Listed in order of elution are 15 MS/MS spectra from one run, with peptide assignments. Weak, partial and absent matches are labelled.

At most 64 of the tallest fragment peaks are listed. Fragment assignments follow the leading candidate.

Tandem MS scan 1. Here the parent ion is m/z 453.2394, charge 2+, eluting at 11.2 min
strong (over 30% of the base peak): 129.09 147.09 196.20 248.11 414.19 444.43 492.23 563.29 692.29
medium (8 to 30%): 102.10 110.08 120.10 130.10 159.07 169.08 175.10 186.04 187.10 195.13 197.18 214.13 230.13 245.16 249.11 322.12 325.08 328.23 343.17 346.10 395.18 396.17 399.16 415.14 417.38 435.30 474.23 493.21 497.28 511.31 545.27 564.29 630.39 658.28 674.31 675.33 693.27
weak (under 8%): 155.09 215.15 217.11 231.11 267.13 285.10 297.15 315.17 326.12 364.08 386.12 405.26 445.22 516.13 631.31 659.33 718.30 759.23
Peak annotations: 147.09 y1 +K, 248.11 y2 +T, 395.18 y3 +F, 492.23 y4 +P, 563.29 y5 +A, 692.29 y6 +E, 214.13 b2 +[Formyl]-GK, 343.17 b3 +E, 414.19 b4 +A, 511.31 b5 +P, 658.28 b6 +F, 759.23 b7 +T, 129.09 y1-H2O, 230.13 y2-H2O, 474.23 y4-H2O, 545.27 y5-H2O, 674.31 y6-H2O, 325.08 b3-H2O, 186.04 a2, 315.17 a3, 386.12 a4, 444.43 precursor-H2O++, 120.10 imm F, 415.14 b4 M+1, 564.29 y5 M+1, 659.33 b6 M+1, 693.27 y6 M+1
Call: [Formyl]-GKEAPFTK
Assignment confidence: 0.90
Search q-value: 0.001
Organism: Homo sapiens
Residues the ladder does not order: G1-K2

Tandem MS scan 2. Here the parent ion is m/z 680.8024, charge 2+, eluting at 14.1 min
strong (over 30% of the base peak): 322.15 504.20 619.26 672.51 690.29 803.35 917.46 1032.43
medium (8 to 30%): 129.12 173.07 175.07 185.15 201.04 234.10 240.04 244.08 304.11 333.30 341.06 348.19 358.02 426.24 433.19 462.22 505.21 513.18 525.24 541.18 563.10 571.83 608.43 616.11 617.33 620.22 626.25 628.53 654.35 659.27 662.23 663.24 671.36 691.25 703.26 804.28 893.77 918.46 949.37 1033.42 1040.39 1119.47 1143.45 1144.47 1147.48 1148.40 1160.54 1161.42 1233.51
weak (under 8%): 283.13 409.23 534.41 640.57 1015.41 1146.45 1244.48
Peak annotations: 175.07 y1 +R, 304.11 y2 +E, 433.19 y3 +E, 504.20 y4 +A, 619.26 y5 +D, 690.29 y6 +A, 803.35 y7 +L, 917.46 y8 +N, 1032.43 y9 +D, 1160.54 y10 +Q, 201.04 b2 +AE, 671.36 b6, 1015.41 y9-NH3, 1143.45 y10-NH3, 541.18 b5-NH3, 654.35 b6-NH3, 1040.39 b10-NH3, 173.07 a2, 505.21 y4 M+1, 620.22 y5 M+1, 691.25 y6 M+1, 804.28 y7 M+1, 918.46 y8 M+1, 1033.42 y9 M+1, 1144.47 y10-NH3 M+1, 1161.42 y10 M+1
Call: AEQDNLADAEER
Assignment confidence: 0.99
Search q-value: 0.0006
Residues the ladder does not order: A1-E2

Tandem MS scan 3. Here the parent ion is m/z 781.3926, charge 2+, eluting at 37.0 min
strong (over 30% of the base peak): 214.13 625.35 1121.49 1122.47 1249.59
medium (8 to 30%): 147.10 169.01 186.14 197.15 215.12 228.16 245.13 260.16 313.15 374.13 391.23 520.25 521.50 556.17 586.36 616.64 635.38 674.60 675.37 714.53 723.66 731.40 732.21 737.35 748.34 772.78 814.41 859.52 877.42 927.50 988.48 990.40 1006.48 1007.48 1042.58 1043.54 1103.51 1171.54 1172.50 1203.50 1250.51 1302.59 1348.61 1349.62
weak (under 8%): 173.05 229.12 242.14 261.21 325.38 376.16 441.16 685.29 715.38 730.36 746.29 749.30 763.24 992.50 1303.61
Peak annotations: 147.10 y1 +K, 260.16 y2 +I, 391.23 y3 +M, 520.25 y4 +E, 635.38 y5 +D, 748.34 y6 +I, 877.42 y7 +E, 1006.48 y8 +E, 1121.49 y9 +N[Deamidated], 1249.59 y10 +K, 625.35 y10++, 1348.61 y11 +V, 214.13 b2 +VN, 313.15 b3 +V, 441.16 b4 +K, 556.17 b5 +N[Deamidated], 685.29 b6 +E, 814.41 b7 +E, 927.50 b8 +I, 1042.58 b9 +D, 1171.54 b10 +E, 586.36 b10++, 1302.59 b11 +M, 242.14 y2-H2O, 730.36 y6-H2O, 731.40 y6-NH3, 988.48 y8-H2O, 1103.51 y9-H2O, 197.15 b2-NH3, 186.14 a2, 732.21 y6-NH3 M+1, 749.30 y6 M+1, 1007.48 y8 M+1, 1043.54 b9 M+1, 1122.47 y9 M+1, 1172.50 b10 M+1, 1250.51 y10 M+1, 1303.61 b11 M+1, 1349.62 y11 M+1
Call: VNVKN[Deamidated]EEIDEMIK
Assignment confidence: 0.99
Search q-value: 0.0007
Organism: Homo sapiens
Residues the ladder does not order: V1-N2

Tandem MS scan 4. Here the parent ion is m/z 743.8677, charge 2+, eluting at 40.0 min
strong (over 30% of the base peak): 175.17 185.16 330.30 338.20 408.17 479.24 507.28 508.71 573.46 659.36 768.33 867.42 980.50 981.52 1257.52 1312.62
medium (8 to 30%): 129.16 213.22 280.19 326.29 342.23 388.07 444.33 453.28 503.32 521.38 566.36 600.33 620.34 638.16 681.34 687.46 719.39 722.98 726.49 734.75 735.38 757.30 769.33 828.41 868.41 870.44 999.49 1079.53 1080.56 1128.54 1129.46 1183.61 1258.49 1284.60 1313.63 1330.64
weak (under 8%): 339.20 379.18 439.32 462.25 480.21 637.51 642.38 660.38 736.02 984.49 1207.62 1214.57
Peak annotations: 175.17 y1 +R, 338.20 y2 +Y, 453.28 y3 +D, 566.36 y4 +I, 681.34 y5 +D, 768.33 y6 +S, 867.42 y7 +V, 980.50 y8 +L, 1079.53 y9 +V, 1207.62 y10 +Q, 280.19 b2 +KC[Trioxidation], 408.17 b3 +Q, 507.28 b4 +V, 620.34 b5 +L, 719.39 b6 +V, 1312.62 b11, 479.24 a4, 1284.60 a11, 734.75 precursor-H2O++, 769.33 y6 M+1, 868.41 y7 M+1, 981.52 y8 M+1, 1080.56 y9 M+1, 1313.63 b11 M+1
Call: KC[Trioxidation]QVLVSDIDYR
Assignment confidence: 0.90
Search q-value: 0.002
Organism: Homo sapiens
Residues the ladder does not order: K1-C2

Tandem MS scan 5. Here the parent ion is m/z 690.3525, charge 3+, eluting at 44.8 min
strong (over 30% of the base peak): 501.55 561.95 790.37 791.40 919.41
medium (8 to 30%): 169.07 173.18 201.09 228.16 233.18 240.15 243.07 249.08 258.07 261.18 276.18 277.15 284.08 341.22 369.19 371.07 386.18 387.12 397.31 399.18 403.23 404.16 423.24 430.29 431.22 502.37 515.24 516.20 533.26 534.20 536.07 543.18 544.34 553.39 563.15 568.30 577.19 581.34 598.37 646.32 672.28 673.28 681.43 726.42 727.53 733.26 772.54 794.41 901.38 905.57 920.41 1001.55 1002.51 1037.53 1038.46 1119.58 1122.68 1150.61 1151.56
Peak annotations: 276.18 y2 +EK, 404.16 y3 +Q, 533.26 y4 +E, 646.32 y5 +L, 733.26 y6 +S, 790.37 y7 +G, 919.41 y8 +E, 672.28 y12++, 228.16 b2 +VK, 341.22 b3 +L, 598.37 b5 +EQ, 726.42 b6 +Q, 1037.53 b9 +VD[Dehydrated]D, 1150.61 b10 +L, 386.18 y3-H2O, 515.24 y4-H2O, 901.38 y8-H2O, 581.34 b5-NH3, 534.20 y4 M+1, 727.53 b6 M+1, 791.40 y7 M+1, 920.41 y8 M+1, 1038.46 b9 M+1, 1151.56 b10 M+1
Call: VKLEQQVD[Dehydrated]DLEGSLEQEK
Assignment confidence: 0.50
Other possibilities: VKLEQQVDD[Dehydrated]LEGSLEQEK (confidence 0.35)
The site of the modification is ambiguous.

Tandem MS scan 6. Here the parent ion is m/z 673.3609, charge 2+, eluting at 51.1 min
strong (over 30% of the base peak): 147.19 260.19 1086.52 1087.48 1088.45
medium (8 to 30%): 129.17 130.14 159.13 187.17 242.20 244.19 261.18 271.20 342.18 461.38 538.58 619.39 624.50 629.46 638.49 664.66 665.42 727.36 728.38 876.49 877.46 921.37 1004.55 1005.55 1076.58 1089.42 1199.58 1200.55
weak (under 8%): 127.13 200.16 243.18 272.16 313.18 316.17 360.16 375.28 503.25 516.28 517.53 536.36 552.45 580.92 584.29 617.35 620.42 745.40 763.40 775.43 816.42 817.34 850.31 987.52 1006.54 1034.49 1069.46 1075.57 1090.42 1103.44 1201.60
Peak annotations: 147.19 y1 +K, 260.19 y2 +L, 375.28 y3 +D, 619.39 y5 +PF, 775.43 y6 +R, 876.49 y7 +T, 1004.55 y8 +Q, 1075.57 y9 +A, 538.58 y9++, 271.20 b2 +[Formyl]-LE, 342.18 b3 +A, 727.36 b6 +QTR, 1086.52 b9 +PFD, 1199.58 b10 +L, 129.17 y1-H2O, 242.20 y2-H2O, 987.52 y8-NH3, 1069.46 b9-NH3, 664.66 precursor-H2O++
Call: [Formyl]-LEAQTRPFDLK
Assignment confidence: 0.85
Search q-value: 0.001
Organism: Homo sapiens
Residues the ladder does not order: L1-E2, P7-F8

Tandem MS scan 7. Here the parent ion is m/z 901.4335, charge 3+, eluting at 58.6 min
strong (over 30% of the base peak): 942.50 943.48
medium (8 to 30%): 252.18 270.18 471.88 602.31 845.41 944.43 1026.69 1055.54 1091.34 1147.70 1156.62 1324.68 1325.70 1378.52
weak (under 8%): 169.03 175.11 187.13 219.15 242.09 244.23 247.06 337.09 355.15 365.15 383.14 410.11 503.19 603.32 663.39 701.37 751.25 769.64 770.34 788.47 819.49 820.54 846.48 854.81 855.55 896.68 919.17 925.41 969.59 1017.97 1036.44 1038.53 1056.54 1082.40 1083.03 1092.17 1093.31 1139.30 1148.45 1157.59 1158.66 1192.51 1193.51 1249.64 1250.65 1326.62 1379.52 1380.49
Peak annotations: 175.11 y1 +R, 503.19 y4 +AQE, 252.18 y4++, 602.31 y5 +V, 701.37 y6 +V, 788.47 y7 +S, 845.41 y8 +G, 942.50 y9 +P, 471.88 y9++, 1055.54 y10 +L, 1156.62 y11 +T, 1324.68 y13 +PA, 1036.44 b7, 1192.51 b9 +GV, 1378.52 b11 +GE, 770.34 y7-H2O, 925.41 y9-NH3, 1038.53 y10-NH3, 1091.34 y22++ or b20-H2O++, 603.32 y5 M+1, 846.48 y8 M+1, 943.48 y9 M+1, 1056.54 y10 M+1, 1157.59 y11 M+1, 1325.70 y13 M+1, 1379.52 b11 M+1
Call: IC[Glutathione]AINSEGVGEPATLPGSVVAQER
Assignment confidence: 0.80

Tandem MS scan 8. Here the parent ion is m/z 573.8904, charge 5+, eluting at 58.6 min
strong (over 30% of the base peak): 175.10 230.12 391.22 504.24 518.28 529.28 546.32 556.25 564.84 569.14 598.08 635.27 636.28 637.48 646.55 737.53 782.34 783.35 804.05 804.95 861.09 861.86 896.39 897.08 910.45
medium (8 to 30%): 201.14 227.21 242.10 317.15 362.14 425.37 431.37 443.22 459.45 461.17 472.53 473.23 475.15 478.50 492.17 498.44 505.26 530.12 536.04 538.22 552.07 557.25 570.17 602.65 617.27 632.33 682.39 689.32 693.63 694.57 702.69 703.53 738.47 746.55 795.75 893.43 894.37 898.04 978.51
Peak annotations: 175.10 y1 +R, 391.22 y3 +TD, 504.24 y4 +L, 635.27 y5 +M, 782.34 y6 +F, 910.45 y7 +Q, 529.28 b9++, 646.55 b11++ +FS, 746.55 b13++ +IS, 804.05 b14++ +D, 861.09 b15++ +N, 896.39 b16++ +A, 598.08 b16+++, 617.27 y5-H2O, 893.43 y7-NH3, 682.39 a6, 505.26 y4 M+1, 783.35 y6 M+1
Call: KRQEAPPHIFSISDNAYQFMLTDR at M+1
Assignment confidence: 0.98
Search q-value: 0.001
Residues the ladder does not order: K1-I9, F10-S11, I12-S13, T22-D23

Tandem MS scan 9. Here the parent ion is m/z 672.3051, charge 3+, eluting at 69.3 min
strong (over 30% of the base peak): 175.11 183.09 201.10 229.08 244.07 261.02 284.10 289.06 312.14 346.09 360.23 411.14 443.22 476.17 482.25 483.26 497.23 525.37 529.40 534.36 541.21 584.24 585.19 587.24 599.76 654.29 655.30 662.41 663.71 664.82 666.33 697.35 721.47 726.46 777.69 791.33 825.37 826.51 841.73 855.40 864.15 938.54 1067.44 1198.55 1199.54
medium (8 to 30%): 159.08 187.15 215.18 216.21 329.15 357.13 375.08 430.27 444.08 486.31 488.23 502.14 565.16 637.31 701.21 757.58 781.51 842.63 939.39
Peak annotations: none
Call: unassigned

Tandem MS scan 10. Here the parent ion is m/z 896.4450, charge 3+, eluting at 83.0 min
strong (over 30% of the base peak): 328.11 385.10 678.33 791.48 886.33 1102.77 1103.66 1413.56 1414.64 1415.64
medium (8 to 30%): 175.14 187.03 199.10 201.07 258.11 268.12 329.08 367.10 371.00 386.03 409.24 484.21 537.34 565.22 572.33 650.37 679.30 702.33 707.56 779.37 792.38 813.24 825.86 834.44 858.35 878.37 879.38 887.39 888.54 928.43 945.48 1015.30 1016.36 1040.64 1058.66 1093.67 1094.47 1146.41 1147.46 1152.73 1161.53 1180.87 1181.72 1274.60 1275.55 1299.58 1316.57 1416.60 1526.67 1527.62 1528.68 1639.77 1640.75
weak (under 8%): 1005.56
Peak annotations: 175.14 y1 +R, 409.24 y3 +SF, 886.33 y7, 1015.30 y8 +E, 1146.41 y9 +M, 1316.57 y11 +GL, 1413.56 y12 +P, 707.56 y12++, 1526.67 y13 +L, 1639.77 y14 +L, 1102.77 y19++, 1180.87 y21++ +GV, 199.10 b2 +[Formyl]-VA, 328.11 b3 +E, 385.10 b4 +G, 484.21 b5 +V, 1161.53 b11, 1274.60 b12 +L, 1058.66 b20++, 1299.58 y11-NH3, 1093.67 y19-H2O++, 367.10 b4-H2O, 572.33 y4 or b11-H2O++, 386.03 b4 M+1, 887.39 y7 M+1, 1147.46 y9 M+1, 1275.55 b12 M+1, 1414.64 y12 M+1, 1527.62 y13 M+1, 1640.75 y14 M+1
Call: [Formyl]-VAEGVPTTQHLLPGLMEGQEYSFR
Assignment confidence: 0.90
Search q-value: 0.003
Organism: Homo sapiens
Residues the ladder does not order: V1-A2, P6-H10, G14-L15, G18-E20, S22-F23

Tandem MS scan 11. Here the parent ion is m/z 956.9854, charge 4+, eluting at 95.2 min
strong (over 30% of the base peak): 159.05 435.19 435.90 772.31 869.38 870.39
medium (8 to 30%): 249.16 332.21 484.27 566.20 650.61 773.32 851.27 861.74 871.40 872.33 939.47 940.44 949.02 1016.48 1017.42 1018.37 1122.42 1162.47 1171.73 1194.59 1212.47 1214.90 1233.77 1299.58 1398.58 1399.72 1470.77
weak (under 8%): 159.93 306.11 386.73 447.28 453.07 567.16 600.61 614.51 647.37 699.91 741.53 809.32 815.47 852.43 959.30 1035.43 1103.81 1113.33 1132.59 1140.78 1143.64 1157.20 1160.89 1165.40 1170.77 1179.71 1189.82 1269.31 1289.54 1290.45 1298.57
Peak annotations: 332.21 y4, 447.28 y5 +D, 772.31 y8 +PLD, 386.73 y8++, 869.38 y9 +P, 435.19 y9++, 1016.48 y10 +F, 1289.54 y12 +SW, 484.27 b4, 650.61 b13++, 1398.58 b14 +V, 1162.47 b22++, 1212.47 b23++ +V, 851.27 y9-H2O, 1299.58 b13 or y24++, 159.05 imm W, 773.32 y8 M+1, 870.39 y9 M+1, 1290.45 y12 M+1
Call: VLDRPGPPEGPLAVTEVTSEKC[Trioxidation]VLSWFPPLDDGGAK
Assignment confidence: 0.30

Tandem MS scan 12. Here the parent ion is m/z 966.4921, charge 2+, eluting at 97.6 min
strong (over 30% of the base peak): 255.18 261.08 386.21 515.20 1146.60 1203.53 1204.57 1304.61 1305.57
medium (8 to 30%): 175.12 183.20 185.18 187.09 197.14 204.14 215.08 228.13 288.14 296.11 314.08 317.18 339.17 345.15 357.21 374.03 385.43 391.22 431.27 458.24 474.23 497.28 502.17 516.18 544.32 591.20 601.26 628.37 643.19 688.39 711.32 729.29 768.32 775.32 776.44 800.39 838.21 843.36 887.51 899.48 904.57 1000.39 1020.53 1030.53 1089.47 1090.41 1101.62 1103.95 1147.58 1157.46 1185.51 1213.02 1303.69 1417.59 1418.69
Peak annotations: 204.14 y2 +GK, 317.18 y3 +L, 431.27 y4 +N, 544.32 y5 +L, 601.26 y6 +G, 688.39 y7 +S, 775.32 y8 +S, 904.57 y9 +E, 1089.47 y11 +GQ, 1146.60 y12 +G, 1203.53 y13 +G, 1304.61 y14 +T, 1417.59 y15 +L, 255.18 b2 +[Formyl]-LI, 386.21 b3 +M, 515.20 b4 +E, 628.37 b5 +L, 729.29 b6 +T, 843.36 b8 +GG, 1157.46 b11 +GQE, 187.09 y2-NH3, 1185.51 y13-H2O, 497.28 b4-H2O, 711.32 b6-H2O, 768.32 b7-H2O, 516.18 b4 M+1, 776.44 y8 M+1, 1090.41 y11 M+1, 1147.58 y12 M+1, 1204.57 y13 M+1, 1305.57 y14 M+1, 1418.69 y15 M+1
Call: [Formyl]-LIMELTGGGQESSGLNLGK
Assignment confidence: 0.85
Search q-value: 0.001
Organism: Homo sapiens
Residues the ladder does not order: L1-I2, G9-Q10, G18-K19

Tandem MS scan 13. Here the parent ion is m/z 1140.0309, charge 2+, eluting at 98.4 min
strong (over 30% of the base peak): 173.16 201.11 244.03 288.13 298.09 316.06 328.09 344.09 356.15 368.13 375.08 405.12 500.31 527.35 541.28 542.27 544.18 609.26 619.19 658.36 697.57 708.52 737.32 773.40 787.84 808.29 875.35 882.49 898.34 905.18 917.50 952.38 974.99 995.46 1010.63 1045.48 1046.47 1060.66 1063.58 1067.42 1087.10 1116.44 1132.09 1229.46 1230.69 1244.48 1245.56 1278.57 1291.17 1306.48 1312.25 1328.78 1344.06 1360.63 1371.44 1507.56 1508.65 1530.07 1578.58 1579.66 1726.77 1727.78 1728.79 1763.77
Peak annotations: 898.34 y7, 1045.48 y8 +F, 1116.44 y9 +A, 1245.56 y10 +E, 1360.63 y11 +D, 1507.56 y12 +F, 1578.58 y13 +A, 1763.77 y15 +GQ, 882.49 y15++, 201.11 b2 +SL, 316.06 b3 +D, 298.09 b3-H2O, 173.16 a2, 288.13 a3, 1046.47 y8 M+1, 1579.66 y13 M+1
Call: SLDLSGQAFDEAFAEFQ[Deamidated]QFK
Assignment confidence: 0.40
Other possibilities: SLDLSGQAFDEAFAEFQQ[Deamidated]FK (confidence 0.35)
The site of the modification is ambiguous.

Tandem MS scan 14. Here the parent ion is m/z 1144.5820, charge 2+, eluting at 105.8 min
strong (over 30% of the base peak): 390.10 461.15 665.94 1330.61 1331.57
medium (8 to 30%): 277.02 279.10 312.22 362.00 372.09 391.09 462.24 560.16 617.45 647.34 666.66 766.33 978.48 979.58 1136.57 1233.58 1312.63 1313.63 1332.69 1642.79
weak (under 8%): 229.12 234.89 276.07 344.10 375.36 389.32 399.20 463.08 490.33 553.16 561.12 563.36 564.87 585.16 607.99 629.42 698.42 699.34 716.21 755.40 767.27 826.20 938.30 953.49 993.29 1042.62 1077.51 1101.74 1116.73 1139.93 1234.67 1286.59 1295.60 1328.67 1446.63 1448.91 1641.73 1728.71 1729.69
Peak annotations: 276.07 y2 +TR, 375.36 y3 +V, 490.33 y4 +D, 766.33 y6 +YI, 978.48 y8 +PD, 1136.57 y10 +GT, 1233.58 y11 +P, 617.45 y11++, 1330.61 y12 +P, 665.94 y12++, 1641.73 y15 +PVD, 1728.71 y16 +S, 277.02 b2 +[Formyl]-FT, 390.10 b3 +L, 461.15 b4 +A, 560.16 b5 +V, 647.34 b6 +S, 1312.63 y12-H2O, 1313.63 y12-NH3, 372.09 b3-H2O, 629.42 b6-H2O, 391.09 b3 M+1, 462.24 b4 M+1, 561.12 b5 M+1, 979.58 y8 M+1, 1234.67 y11 M+1, 1331.57 y12 M+1, 1729.69 y16 M+1
Call: [Formyl]-FTLAVSPVDPPGTPDYIDVTR
Assignment confidence: 0.90
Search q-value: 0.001
Organism: Homo sapiens
Residues the ladder does not order: F1-T2, P7-D9, G12-T13, P14-D15, Y16-I17, T20-R21

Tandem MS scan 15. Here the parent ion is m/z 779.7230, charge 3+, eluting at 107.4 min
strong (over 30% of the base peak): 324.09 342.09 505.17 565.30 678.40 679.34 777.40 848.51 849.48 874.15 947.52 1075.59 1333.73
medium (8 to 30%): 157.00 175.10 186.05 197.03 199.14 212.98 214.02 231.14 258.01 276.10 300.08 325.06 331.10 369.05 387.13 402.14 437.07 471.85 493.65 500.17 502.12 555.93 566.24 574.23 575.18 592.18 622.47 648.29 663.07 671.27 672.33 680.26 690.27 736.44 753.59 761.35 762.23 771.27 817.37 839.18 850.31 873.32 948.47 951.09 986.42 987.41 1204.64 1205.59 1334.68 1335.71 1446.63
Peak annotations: 175.10 y1 +R, 331.10 y3 +GV, 402.14 y4 +A, 565.30 y5 +Y, 678.40 y6 +I, 777.40 y7 +V, 848.51 y8 +A, 947.52 y9 +V, 1075.59 y10 +Q, 1204.64 y11 +E, 1333.73 y12 +E, 1446.63 y13 +I, 157.00 b1 +[Formyl]-Q, 214.02 b2 +G, 342.09 b3 +Q, 505.17 b4 +Y, 592.18 b5 +S, 197.03 b2-NH3, 324.09 b3-H2O, 574.23 b5-H2O, 575.18 b5-NH3, 671.27 b6-H2O, 672.33 b6-NH3, 986.42 b9-H2O, 736.44 b13-H2O++, 186.05 a2, 873.32 b8-H2O or y16++, 566.24 y5 M+1, 849.48 y8 M+1, 948.47 y9 M+1, 1205.59 y11 M+1, 1334.68 y12 M+1
Call: [Formyl]-QGQYSPMAIEEQVAVIYAGVR
Assignment confidence: 0.85
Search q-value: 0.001
Organism: Homo sapiens
Residues the ladder does not order: P6-A8, G19-V20

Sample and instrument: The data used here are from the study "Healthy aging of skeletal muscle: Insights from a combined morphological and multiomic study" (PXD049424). Organism(s): Homo sapiens. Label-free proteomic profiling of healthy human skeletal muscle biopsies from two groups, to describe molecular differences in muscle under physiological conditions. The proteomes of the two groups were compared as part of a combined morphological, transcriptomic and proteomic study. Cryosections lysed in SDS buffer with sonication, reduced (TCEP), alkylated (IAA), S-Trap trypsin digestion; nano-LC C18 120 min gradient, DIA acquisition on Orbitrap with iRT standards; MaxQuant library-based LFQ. Experimental condition: material: skeletal muscle biopsy; clinical group: healthy (no neuromuscular disorder); extract: whole tissue protein lysate, tryptic digest. Protease used: trypsin. Spectra were recorded on Orbitrap Fusion Lumos using HCD fragmentation. MS2 resolution: low (0.5 m/z tolerance).